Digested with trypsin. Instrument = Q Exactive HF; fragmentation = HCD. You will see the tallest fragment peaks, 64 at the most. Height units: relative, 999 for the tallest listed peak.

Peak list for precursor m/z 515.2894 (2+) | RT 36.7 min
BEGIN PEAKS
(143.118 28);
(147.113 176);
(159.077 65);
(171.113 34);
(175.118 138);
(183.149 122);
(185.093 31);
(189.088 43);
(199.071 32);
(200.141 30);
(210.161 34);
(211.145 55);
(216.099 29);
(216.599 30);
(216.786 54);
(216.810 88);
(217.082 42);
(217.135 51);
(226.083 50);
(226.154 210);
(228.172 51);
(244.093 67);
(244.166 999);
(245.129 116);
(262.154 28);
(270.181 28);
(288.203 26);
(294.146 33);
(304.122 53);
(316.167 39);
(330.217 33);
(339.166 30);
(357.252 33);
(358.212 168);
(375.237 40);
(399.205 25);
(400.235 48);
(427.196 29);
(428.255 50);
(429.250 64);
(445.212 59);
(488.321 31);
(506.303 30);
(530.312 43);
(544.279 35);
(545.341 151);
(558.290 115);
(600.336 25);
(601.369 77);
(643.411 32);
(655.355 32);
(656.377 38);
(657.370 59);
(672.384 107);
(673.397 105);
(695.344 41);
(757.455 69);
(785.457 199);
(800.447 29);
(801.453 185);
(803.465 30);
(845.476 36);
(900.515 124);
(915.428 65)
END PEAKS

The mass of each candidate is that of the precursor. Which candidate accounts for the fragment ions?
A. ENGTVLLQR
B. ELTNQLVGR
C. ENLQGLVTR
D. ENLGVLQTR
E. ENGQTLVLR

ENLQGLVTR, listed as C. b and y ions with a match: 3 for A, 2 for B, 7 for C, 4 for D and 4 for E.

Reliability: very strong
Fragment ions:
- y1, 175.118
- a2, 216.099
- b2-H2O, 226.083
- b2, 244.093
- b3-H2O, 339.166
- y3-NH3, 358.212
- y3, 375.237
- y4, 488.321
- y5, 545.341
- y6-NH3, 656.377
- y6, 673.397
- y8, 900.515